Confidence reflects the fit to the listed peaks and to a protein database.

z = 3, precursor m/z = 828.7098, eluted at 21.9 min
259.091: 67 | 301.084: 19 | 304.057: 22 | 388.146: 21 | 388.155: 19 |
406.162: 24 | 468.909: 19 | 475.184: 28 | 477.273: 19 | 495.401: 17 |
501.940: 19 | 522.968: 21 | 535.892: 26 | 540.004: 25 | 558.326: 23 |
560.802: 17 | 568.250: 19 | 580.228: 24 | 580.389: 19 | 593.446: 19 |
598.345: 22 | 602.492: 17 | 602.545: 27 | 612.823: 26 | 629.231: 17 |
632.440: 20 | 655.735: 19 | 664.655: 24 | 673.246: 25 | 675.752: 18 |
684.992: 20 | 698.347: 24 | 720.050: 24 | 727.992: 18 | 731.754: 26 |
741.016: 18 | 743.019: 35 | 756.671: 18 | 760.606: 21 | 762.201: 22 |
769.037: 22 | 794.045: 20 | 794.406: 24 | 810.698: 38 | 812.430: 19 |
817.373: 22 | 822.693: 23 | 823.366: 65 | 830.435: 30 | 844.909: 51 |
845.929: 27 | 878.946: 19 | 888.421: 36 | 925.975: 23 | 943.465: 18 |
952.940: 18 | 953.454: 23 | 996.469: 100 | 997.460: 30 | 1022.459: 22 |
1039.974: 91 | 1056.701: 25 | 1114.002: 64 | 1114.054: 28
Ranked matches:
- EEFSSESSEANSPKSIVHEEVY, 0.90
Monoisotopic mass: 2483.0976 Da
Precursor error: +4.0 ppm
Intensity explained: 28%
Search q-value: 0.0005
Source protein: Seminal vesicle secretory protein 6 (Svs6, Q64356)
Precursor neutral mass: 2483.108 Da
Ion assignments:
  844.909 y15(2+)
  888.421 y16(2+)
  952.940 y17(2+)
  996.469 y18(2+)
  1039.974 y19(2+)
  259.091 b2
  406.162 b3
  580.228 b5
  388.146 b3-H2O
  475.184 b4-H2O
  822.693 precursor-H2O(3+)

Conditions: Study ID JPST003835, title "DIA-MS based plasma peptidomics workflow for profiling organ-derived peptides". The sample analysed here came from Mus musculus. Sample details: material: muscle; extract: endogenous peptide extract. These are peptides measured without any protease digest. MS/MS acquired on timsTOF HT.